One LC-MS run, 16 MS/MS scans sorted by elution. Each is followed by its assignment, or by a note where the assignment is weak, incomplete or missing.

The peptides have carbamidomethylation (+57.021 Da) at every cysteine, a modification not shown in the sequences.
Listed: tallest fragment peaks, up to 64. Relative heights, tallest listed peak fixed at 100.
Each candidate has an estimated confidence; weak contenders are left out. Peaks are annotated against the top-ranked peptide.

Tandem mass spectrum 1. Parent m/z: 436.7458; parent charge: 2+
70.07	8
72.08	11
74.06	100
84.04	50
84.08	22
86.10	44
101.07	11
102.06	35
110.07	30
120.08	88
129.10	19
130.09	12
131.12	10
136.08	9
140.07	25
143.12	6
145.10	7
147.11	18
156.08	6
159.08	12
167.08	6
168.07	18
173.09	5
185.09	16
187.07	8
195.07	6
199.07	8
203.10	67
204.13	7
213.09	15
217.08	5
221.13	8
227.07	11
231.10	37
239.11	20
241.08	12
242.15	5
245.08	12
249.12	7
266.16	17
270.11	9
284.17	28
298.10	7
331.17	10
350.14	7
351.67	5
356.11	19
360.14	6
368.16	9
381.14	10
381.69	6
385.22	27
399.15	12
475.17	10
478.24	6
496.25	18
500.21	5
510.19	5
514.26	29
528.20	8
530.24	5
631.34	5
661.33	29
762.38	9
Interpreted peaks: y1 +K (147.11); y2 +G (204.13); y6 (631.34); b2 +LQ (242.15); y1-H2O (129.10); y1-NH3 (130.09); imm(Q-NH3) (84.04); imm(K-NH3) (84.08); imm(L/I) (86.10); imm(Q) (101.07)
Suggested sequence: LQQDALGK (confidence 90%)
Chemical formula: C37H65N11O13 | Intensity explained: 18% | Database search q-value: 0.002 | Protein match: Putative lipoprotein (PBR_1964, D8DWD4)
Probable second peptide in the scan: TEEDATFETHK, 3+, precursor 436.53. Ions: b2 (231.10); y2 (284.17); b3 (360.14); y3 (385.22); b4 (475.17); y4 (514.26); y5 (661.33); y6 (762.38)

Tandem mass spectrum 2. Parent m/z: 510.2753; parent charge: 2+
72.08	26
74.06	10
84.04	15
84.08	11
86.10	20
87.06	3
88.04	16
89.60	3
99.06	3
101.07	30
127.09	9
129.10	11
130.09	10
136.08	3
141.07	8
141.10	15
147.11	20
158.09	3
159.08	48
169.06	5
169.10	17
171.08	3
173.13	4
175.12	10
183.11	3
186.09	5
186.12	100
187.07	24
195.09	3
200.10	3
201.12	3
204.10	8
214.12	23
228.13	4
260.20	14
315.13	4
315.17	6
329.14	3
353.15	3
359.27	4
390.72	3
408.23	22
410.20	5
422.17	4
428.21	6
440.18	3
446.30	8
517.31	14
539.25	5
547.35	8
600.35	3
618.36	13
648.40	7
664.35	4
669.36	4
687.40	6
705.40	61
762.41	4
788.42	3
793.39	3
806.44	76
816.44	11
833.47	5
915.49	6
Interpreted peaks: y1 +R (175.12); y5 (517.31); y6 +T (618.36); y8 +TS (806.44); b2 +NV (214.12); b3 +T (315.17); y1-NH3 (158.09); y6-H2O (600.35); y8-H2O (788.42); a1 (87.06); a2 (186.12); int. TG-H2O (141.07); int. TG (159.08); int. VT-CO (173.13); int. VT-H2O (183.11); int. VT (201.12); imm(V) (72.08); imm(T) (74.06); imm(L/I) (86.10)
Suggested sequence: NVTSTGTALR (confidence 99%)
Chemical formula: C41H74N14O16 | Intensity explained: 47% | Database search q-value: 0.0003 | Protein match: SusD/RagB family protein (PBR_0284, D8DV05)

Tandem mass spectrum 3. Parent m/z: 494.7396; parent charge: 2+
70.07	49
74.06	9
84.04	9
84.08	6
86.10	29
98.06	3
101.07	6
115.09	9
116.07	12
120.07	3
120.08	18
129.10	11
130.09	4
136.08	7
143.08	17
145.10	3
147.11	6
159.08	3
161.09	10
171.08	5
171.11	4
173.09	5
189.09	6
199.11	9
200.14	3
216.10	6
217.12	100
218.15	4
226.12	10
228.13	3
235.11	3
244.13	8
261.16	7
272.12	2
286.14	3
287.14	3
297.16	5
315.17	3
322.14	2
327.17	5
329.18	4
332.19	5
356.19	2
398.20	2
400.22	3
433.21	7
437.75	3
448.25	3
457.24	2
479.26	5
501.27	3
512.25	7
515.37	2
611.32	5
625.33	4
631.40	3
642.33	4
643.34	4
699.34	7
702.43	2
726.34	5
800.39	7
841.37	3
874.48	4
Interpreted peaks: y1 +K (147.11); y2 +N (261.16); y3 +A (332.19); y4 +F (479.26); y5 +Y (642.33); y6 +G (699.34); y7 +T (800.39); b2 +ST (189.09); y1-H2O (129.10); y1-NH3 (130.09); y2-NH3 (244.13); y3-NH3 (315.17); b2-H2O (171.08); b3-H2O (272.12); a2 (161.09); int. TGY (322.14); imm(T) (74.06); imm(K-NH3) (84.08); imm(F) (120.08); imm(Y) (136.08)
Suggested sequence: STTGYFANK (confidence 99%)
Chemical formula: C44H65N11O15 | Intensity explained: 26% | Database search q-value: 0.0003 | Protein match: Alpha amylase, catalytic domain protein (PBR_0328, D8DXX9)
Probable second peptide in the scan: FDDYTATR, 2+, precursor 494.72. Ions: y4 (448.25); y5 (611.32); y6 (726.34); y7 (841.37)

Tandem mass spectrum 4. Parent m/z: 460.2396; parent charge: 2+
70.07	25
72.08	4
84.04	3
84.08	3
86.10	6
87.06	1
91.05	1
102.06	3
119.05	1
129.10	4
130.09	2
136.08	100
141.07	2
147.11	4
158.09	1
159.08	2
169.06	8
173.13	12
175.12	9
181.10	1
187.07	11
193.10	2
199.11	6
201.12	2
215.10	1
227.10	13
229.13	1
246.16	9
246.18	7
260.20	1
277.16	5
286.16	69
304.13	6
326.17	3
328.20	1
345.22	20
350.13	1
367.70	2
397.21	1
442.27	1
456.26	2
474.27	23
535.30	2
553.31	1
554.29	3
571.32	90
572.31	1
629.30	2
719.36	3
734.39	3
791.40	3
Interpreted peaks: y1 +K (147.11); y2 +L (260.20); y6 (719.36); b2 +SI (201.12); y1-H2O (129.10); y1-NH3 (130.09); a2 (173.13); imm(E-H2O) (84.04); imm(K-NH3) (84.08); imm(L/I) (86.10); imm(N) (87.06); imm(E) (102.06)
Suggested sequence: SITDNELK (confidence 90%)
Chemical formula: C38H66N10O16 | Intensity explained: 9% | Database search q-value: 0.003 | Protein match: Uncharacterized protein (PBR_0923, D8DVC3)
Probable second peptide in the scan: EGYPEVAR, 2+, precursor 460.73. Ions: y1 (175.12); b2 (187.07); y2 (246.16); y3 (345.22); b3 (350.13); y4 (474.27); y5 (571.32); y6 (734.39); y7 (791.40)

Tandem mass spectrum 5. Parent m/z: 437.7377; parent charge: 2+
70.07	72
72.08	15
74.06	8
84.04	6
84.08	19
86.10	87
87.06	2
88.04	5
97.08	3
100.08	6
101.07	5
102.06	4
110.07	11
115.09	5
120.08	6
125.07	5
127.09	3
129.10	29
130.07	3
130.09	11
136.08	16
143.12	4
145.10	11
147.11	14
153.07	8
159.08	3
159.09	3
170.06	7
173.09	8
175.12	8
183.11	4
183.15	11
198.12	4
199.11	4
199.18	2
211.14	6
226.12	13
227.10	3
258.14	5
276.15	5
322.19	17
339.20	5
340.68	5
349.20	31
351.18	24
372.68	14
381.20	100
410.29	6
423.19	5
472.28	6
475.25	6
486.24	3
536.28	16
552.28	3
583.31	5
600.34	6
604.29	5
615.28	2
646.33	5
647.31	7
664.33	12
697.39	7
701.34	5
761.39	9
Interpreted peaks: y1 +K (147.11); y2 +E (276.15); y3 +M[+15.9949] (423.19); y4 +L (536.28); y5 +Q (664.33); y6 +P (761.39); y6²⁺ (381.20); b2 +LP (211.14); b3 +Q (339.20); y1-H2O (129.10); y1-NH3 (130.09); y2-H2O (258.14); y4-CH4SO (472.28); y5-CH4SO (600.34); y5-H2O (646.33); y5-NH3 (647.31); y6-CH4SO (697.39); y6-CH4SO²⁺ (349.20); y6-NH3²⁺ (372.68); a2 (183.15); int. PQ-CO (198.12); int. PQ (226.12); int. PQLM[+15.9949] (486.24); int. PQLM[+15.9949]E (615.28); imm(P) (70.07); imm(E-H2O) (84.04); imm(K-NH3) (84.08); imm(L/I) (86.10); imm(Q) (101.07); imm(E) (102.06)
Suggested sequence: LPQLM[+15.9949]EK (confidence 99%)
Chemical formula: C38H67N9O12S | Intensity explained: 69% | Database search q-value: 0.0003 | Protein match: 3,4-dihydroxy-2-butanone 4-phosphate synthase (ribB, D8DTT1)

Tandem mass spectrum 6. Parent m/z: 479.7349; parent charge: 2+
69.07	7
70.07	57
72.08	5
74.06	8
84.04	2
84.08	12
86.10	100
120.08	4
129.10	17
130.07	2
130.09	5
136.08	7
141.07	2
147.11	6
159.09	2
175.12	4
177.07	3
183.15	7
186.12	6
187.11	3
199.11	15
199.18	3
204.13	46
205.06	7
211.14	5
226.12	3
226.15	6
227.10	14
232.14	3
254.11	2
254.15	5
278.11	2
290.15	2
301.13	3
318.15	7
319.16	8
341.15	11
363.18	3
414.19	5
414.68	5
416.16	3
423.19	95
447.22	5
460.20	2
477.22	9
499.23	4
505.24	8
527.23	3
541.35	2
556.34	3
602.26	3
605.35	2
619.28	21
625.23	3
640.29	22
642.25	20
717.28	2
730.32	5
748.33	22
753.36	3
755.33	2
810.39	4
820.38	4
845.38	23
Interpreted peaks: y1 +K (147.11); y2 +G (204.13); y3 +D (319.16); y4 +W (505.24); y5 +N (619.28); y6 +E (748.33); y7 +P (845.38); y7²⁺ (423.19); b2 +IP (211.14); b6 (755.33); y1-H2O (129.10); y1-NH3 (130.09); y2-H2O (186.12); y2-NH3 (187.11); y5-NH3 (602.26); y6-H2O (730.32); y7-H2O²⁺ (414.19); y7-NH3²⁺ (414.68); a2 (183.15); int. PE-CO (199.11); int. PE (227.10); int. PEN (341.15); int. NWD (416.16); int. PENWD (642.25); imm(P) (70.07); imm(E-H2O) (84.04); imm(K-NH3) (84.08); imm(L/I) (86.10); imm(W) (159.09)
Suggested sequence: IPENWDGK (confidence 99%)
Chemical formula: C43H63N11O14 | Intensity explained: 77% | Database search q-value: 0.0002 | Protein match: Beta-galactosidase (PBR_1723, D8DW02)
Probable second peptide in the scan: M[+15.9949]GIYNMGR, 2+, precursor 479.22. Ions: y1 (175.12); b2 (205.06); y2 (232.14); b3 (318.15); y3 (363.18); y4 (477.22); y5 (640.29); y7 (810.39)

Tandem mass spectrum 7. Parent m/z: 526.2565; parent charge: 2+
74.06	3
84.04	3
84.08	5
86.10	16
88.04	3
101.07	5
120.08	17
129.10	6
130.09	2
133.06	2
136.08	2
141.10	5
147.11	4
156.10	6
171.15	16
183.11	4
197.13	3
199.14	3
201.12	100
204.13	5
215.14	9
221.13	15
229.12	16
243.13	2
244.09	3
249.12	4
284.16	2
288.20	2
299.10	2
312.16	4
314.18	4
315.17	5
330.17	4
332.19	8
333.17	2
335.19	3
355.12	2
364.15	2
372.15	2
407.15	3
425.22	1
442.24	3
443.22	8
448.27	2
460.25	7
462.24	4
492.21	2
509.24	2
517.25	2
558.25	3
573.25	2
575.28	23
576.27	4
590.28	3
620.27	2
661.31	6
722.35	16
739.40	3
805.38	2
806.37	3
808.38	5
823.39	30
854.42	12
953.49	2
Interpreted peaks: y1 +K (147.11); y2 +G (204.13); y3 +Q (332.19); y4 +Q (460.25); y5 +D (575.28); y6 +F (722.35); y7 +T (823.39); b2 +DI (229.12); b3 +T (330.17); y1-H2O (129.10); y1-NH3 (130.09); y3-H2O (314.18); y3-NH3 (315.17); y4-H2O (442.24); y4-NH3 (443.22); y5-NH3 (558.25); y7-H2O (805.38); y7-NH3 (806.37); b3-H2O (312.16); a1 (88.04); a2 (201.12); p-H2O²⁺ (517.25); int. IT-H2O (197.13); int. IT (215.14); int. TF-CO (221.13); int. DQ (244.09); int. TF (249.12); int. TFD (364.15); int. TFDQ (492.21); imm(T) (74.06); imm(Q-NH3) (84.04); imm(K-NH3) (84.08); imm(L/I) (86.10); imm(Q) (101.07); imm(F) (120.08)
Suggested sequence: DITFDQQGK (confidence 99%)
Chemical formula: C45H70N12O17 | Intensity explained: 77% | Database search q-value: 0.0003 | Protein match: Peptidase family M49 (PBR_0117, D8DXT4)

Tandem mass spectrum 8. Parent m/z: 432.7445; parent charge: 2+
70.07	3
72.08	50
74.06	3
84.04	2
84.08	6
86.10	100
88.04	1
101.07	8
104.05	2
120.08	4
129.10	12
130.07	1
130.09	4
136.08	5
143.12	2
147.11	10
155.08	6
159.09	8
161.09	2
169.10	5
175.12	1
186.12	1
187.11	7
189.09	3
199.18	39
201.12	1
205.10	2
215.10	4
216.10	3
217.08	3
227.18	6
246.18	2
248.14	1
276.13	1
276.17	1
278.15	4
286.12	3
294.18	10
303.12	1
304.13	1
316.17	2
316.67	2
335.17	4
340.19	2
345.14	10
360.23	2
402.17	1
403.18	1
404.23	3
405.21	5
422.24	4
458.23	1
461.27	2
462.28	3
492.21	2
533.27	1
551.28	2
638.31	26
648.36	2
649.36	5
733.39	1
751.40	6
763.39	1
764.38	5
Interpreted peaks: y1 +K (147.11); y2 +F (294.18); y3 +Q (422.24); y4 +E (551.28); y5 +S (638.31); y6 +L (751.40); b2 +LL (227.18); y1-H2O (129.10); y1-NH3 (130.09); y2-H2O (276.17); y3-H2O (404.23); y3-NH3 (405.21); y4-H2O (533.27); y6-H2O (733.39); a2 (199.18); int. SE-CO (189.09); int. LS (201.12); int. SE (217.08); int. QF-CO (248.14); int. QF (276.13); int. SEQ (345.14); int. LSEQ (458.23); int. SEQF (492.21); imm(E-H2O) (84.04); imm(K-NH3) (84.08); imm(L/I) (86.10); imm(Q) (101.07); imm(F) (120.08)
Suggested sequence: LLSEQFK (confidence 99%)
Chemical formula: C40H65N9O12 | Intensity explained: 65% | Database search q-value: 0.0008 | Protein match: Outer membrane efflux protein (PBR_0522, D8DYZ4)

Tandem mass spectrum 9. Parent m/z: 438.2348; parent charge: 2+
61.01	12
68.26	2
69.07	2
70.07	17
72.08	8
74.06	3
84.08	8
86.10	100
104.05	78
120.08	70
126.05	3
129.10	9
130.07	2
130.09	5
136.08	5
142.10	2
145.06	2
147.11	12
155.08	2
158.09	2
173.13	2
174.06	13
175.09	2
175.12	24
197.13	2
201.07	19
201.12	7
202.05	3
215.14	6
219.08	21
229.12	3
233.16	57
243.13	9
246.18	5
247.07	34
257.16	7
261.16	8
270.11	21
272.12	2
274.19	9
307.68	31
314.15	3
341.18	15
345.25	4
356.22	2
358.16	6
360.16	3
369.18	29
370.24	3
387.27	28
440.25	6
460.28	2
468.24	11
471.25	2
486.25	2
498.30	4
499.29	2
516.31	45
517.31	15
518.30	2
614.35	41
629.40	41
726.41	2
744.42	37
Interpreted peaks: y1 +R (175.12); y2 +V (274.19); y3 +I (387.27); y4 +E (516.31); y5 +I (629.40); y6 +D (744.42); b2 +MD (247.07); b3 +I (360.16); y1-NH3 (158.09); y2-NH3 (257.16); y3-NH3 (370.24); y4-H2O (498.30); y6-H2O (726.41); a2 (219.08); int. DI-CO (201.12); int. IE-CO (215.14); int. DI (229.12); int. IE (243.13); int. IEI (356.22); int. DIE (358.16); int. DIEI (471.25); imm(V) (72.08); imm(L/I) (86.10); imm(M) (104.05)
Suggested sequence: MDIEIVR (confidence 99%)
Chemical formula: C37H66N10O12S | Intensity explained: 52% | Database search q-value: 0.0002 | Protein match: Galactokinase (galK, D8DYQ9)

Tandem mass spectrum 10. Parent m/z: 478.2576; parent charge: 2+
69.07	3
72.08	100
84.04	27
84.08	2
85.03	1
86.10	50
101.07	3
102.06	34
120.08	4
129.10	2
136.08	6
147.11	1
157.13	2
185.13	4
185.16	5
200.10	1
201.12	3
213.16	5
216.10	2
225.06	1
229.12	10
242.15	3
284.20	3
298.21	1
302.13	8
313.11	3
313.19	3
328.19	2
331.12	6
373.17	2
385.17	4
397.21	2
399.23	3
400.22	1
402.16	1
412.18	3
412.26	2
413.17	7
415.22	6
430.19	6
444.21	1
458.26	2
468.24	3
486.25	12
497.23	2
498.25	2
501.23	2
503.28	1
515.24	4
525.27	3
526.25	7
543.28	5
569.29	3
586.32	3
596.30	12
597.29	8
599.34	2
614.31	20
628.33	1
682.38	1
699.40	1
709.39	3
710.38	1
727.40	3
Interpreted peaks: y5 (543.28); y6 +A (614.31); y7 +L (727.40); b2 +EV (229.12); y4-NH3 (397.21); y5-H2O (525.27); y5-NH3 (526.25); y6-H2O (596.30); y6-NH3 (597.29); y7-H2O (709.39); y7-NH3 (710.38); a1 (102.06); a2 (201.12); int. LA-CO (157.13); int. LA (185.13); int. VL-CO (185.16); int. VL (213.16); int. VLA (284.20); imm(V) (72.08); imm(E-H2O) (84.04); imm(L/I) (86.10)
Suggested sequence: EVLAEIPNA (confidence 80%)

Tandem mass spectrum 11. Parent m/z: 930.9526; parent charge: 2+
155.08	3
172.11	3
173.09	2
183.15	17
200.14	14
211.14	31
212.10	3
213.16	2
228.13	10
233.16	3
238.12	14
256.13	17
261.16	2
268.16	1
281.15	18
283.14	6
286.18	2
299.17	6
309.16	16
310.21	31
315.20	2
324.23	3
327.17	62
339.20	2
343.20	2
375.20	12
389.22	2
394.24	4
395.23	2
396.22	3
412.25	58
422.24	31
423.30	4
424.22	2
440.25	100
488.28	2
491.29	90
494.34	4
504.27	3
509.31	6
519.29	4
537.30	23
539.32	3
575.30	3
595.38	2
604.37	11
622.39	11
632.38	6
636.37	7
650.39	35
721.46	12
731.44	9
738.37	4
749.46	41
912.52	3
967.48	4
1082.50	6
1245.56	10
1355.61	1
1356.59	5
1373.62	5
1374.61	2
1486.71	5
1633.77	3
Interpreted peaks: y4 (504.27); y5 +A (575.30); y6 +Y (738.37); y8 +TQ (967.48); y9 +D (1082.50); y10 +Y (1245.56); y11 +Q (1373.62); y12 +L (1486.71); y13 +F (1633.77); b2 +NI (228.13); b3 +F (375.20); b4 +L (488.28); y11-H2O (1355.61); y11-NH3 (1356.59); a2 (200.14)
Suggested sequence: NIFLQYDTQYADIEK (confidence 90%)
Chemical formula: C85H125N19O28 | Intensity explained: 11% | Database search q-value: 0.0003 | Protein match: Putative lipoprotein (PBR_1095, D8E006)

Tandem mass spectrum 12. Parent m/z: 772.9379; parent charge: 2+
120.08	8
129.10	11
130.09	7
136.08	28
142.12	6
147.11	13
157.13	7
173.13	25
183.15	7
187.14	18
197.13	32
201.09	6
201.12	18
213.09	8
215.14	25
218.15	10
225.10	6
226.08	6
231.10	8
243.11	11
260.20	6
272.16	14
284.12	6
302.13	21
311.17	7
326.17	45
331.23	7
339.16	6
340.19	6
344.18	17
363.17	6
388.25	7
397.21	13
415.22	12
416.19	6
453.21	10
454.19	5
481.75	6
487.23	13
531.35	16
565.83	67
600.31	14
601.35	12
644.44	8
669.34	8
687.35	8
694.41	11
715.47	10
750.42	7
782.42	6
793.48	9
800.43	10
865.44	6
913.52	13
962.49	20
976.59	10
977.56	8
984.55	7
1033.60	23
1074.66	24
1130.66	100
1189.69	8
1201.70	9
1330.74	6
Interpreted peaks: y1 +K (147.11); y2 +A (218.15); y3 +I (331.23); y5 +SL (531.35); y6 +I (644.44); y7 +A (715.47); y10 +GGF (976.59); y11 +G (1033.60); y12 +P (1130.66); y12²⁺ (565.83); y13 +A (1201.70); y13²⁺ (601.35); y14 +E (1330.74); b2 +LT (215.14); b3 +E (344.18); b4 +A (415.22); y1-H2O (129.10); y1-NH3 (130.09); y2-NH3 (201.12); b2-H2O (197.13); b3-H2O (326.17); b4-H2O (397.21); a2 (187.14); int. EA (201.09); int. TE-H2O (213.09); int. TE (231.10); int. AIS (272.16); int. TEA-H2O (284.12); int. TEA (302.13); int. PGGGF (416.19); int. PGGGFA (487.23); imm(F) (120.08)
Suggested sequence: LTEAPGGGFAISLIAK (confidence 99%)
Chemical formula: C71H117N17O21 | Intensity explained: 65% | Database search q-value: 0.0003 | Protein match: Alpha-glucosidase (susB, D8DXY7)

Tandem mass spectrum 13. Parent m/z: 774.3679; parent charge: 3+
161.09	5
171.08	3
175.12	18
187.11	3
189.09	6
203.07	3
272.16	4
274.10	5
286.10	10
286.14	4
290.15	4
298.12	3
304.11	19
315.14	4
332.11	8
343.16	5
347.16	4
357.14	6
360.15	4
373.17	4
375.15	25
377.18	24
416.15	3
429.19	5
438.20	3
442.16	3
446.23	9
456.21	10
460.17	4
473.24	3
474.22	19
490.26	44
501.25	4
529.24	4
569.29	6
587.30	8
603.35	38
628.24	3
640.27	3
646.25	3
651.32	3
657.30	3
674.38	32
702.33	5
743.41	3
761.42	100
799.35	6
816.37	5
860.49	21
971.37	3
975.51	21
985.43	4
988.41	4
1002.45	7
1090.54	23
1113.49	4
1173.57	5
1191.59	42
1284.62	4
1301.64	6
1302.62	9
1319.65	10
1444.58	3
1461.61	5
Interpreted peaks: y1 +R (175.12); y2 +D (290.15); y3 +S (377.18); y4 +L (490.26); y5 +I (603.35); y6 +A (674.38); y7 +S (761.42); y8 +V (860.49); y9 +D (975.51); y10 +D (1090.54); y11 +T (1191.59); y12 +Q (1319.65); b2 +TS (189.09); b3 +D (304.11); b4 +A (375.15); b5 +V (474.22); b6 +L (587.30); b7 +D (702.33); b8 +N (816.37); b9 +W (1002.45); b13 (1461.61); y3-NH3 (360.15); y4-NH3 (473.24); y7-H2O (743.41); y11-H2O (1173.57); y12-H2O (1301.64); y12-NH3 (1302.62); y12-H2O²⁺ (651.32); b2-H2O (171.08); b3-H2O (286.10); b4-H2O (357.14); b5-H2O (456.21); b6-H2O (569.29); b8-NH3 (799.35); b9-NH3 (985.43); b10-NH3 (1113.49); b13-NH3 (1444.58); a2 (161.09); a4 (347.16); a5 (446.23); int. VS (187.11); int. SD (203.07); int. SAI (272.16); int. SDA (274.10); int. DAV (286.14); int. WQ (315.14); int. TDD (332.11); int. LDN (343.16); int. SDAV (373.17); int. QTDD (460.17); int. LDNW (529.24)
Suggested sequence: TSDAVLDNWQTDDVSAILSDR (confidence 99%)
Chemical formula: C97H153N27O39 | Intensity explained: 93% | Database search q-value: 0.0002 | Protein match: Outer membrane protein (PBR_0332, D8DXY3)

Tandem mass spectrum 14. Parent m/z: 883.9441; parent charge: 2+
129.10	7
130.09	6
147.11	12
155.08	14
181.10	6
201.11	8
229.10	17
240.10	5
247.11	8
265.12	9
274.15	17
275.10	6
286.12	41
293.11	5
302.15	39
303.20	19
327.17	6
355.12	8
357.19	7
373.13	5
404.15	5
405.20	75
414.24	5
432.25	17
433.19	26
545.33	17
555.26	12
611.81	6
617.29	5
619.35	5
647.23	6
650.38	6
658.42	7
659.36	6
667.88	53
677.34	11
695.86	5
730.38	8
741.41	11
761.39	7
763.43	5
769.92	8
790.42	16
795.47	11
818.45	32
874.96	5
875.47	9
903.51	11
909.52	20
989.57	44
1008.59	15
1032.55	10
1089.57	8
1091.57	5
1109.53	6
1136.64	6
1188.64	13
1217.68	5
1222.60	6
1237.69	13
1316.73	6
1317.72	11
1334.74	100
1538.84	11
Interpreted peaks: y1 +K (147.11); y5 (650.38); y8 +PEI (989.57); y10 +DI (1217.68); b2 +EY (293.11); y1-H2O (129.10); y1-NH3 (130.09); b2-H2O (275.10); b3-H2O (404.15); b5-H2O (647.23); a2 (265.12)
Suggested sequence: EYEQDIPEIYNILK (confidence 90%)
Chemical formula: C81H123N17O27 | Intensity explained: 12% | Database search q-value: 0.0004 | Protein match: Tryptophan--tRNA ligase (trpS, D8DZI2)

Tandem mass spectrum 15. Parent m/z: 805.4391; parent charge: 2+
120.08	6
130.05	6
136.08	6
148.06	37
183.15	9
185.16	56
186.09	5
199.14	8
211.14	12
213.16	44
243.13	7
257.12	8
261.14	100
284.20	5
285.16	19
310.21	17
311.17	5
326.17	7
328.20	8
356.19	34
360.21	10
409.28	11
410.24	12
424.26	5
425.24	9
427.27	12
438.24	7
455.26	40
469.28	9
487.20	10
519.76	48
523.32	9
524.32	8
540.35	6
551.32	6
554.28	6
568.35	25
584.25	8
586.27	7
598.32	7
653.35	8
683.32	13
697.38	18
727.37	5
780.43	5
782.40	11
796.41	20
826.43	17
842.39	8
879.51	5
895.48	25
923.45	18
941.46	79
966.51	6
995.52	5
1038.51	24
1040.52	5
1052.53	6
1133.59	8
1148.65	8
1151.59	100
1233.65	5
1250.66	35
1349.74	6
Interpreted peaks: y1 +E (148.06); y2 +I (261.14); y3 +V (360.21); b3 +VGQ (285.16); b4 +A (356.19); b5 +V (455.26); b6 +L (568.35); b7 +E (697.38); b8 +E (826.43); b9 +D (941.46); b10 +P (1038.51); b11 +L (1151.59); b12 +V (1250.66); b13 +V (1349.74); y1-H2O (130.05); y2-H2O (243.13); y8-H2O (895.48); b5-NH3 (438.24); b6-NH3 (551.32); b9-H2O (923.45); b11-H2O (1133.59); a4 (328.20); a5 (427.27); a6 (540.35); int. PL-CO (183.15); int. VL-CO (185.16); int. GQ (186.09); int. VV (199.14); int. PL (211.14); int. VL (213.16); int. GQA (257.12); int. AVL (284.20); int. PLV (310.21); int. DPL (326.17); int. PLVV (409.28); int. DPLV (425.24); int. LEED (487.20)
Suggested sequence: VGQAVLEEDPLVVIE (confidence 99%)
Chemical formula: C72H120N16O25 | Intensity explained: 78% | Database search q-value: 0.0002 | Protein match: Methylmalonyl-CoA decarboxylase, gamma subunit (mmdC, D8DWA6)

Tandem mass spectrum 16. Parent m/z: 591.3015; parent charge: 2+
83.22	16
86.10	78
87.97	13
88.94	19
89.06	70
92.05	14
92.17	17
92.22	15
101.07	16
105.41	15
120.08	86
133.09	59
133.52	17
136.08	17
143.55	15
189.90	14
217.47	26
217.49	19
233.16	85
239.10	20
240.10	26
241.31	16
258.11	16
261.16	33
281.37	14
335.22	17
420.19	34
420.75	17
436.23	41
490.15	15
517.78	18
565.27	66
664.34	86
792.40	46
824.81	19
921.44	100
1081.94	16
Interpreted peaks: y3 +FNR (436.23); y4 +E (565.27); y5 +V (664.34); y6 +Q (792.40); y7 +E (921.44); b2 +LF (261.16); a2 (233.16); int. EQ-H2O (240.10); int. EQ (258.11); imm(L/I) (86.10); imm(Q) (101.07); imm(F) (120.08)
Suggested sequence: LFEQVEFNR (confidence 99%)
Chemical formula: C54H80N14O16 | Intensity explained: 56% | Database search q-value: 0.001 | Protein match: Putative immunoreactive 43 kDa antigen PG32 (PBR_2501, D8DZE1)

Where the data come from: The sample comes from Segatella baroniae B14. Recorded for this sample: strain: B14; material: cells; medium: M2-B. Peptides were generated by digestion with trypsin. Fragmentation by HCD; spectra measured on Q Exactive HF.